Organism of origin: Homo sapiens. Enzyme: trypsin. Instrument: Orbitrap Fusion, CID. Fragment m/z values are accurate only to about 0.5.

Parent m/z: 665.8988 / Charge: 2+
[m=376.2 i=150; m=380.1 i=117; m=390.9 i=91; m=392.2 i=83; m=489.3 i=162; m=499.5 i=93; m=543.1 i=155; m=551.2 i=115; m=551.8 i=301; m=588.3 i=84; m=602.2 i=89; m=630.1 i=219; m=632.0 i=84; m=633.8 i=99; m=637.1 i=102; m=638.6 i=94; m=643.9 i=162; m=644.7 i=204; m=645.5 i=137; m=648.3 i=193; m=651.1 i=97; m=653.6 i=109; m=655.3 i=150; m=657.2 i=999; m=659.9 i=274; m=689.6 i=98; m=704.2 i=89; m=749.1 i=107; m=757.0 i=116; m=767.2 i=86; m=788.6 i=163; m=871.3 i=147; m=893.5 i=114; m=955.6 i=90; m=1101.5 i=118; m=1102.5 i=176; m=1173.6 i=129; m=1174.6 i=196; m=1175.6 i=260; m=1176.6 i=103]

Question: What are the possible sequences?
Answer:
#1 REQEVTVLK(tmt) 0.99

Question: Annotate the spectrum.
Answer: [(657.2, "prec-H2O^2"), (1174.6, "y8"), (788.6, "y5"), (489.3, "y2"), (543.1, "b4"), (376.2, "y1"), (689.6, "y4"), (955.6, "b8"), (588.3, "y3")]

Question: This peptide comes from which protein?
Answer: Myosin-11 (MYH11, P35749), residues 1172 to 1180.

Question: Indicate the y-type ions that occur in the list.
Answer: y1, y2, y3, y4, y5 and y8.

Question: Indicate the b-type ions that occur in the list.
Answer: b4 and b8.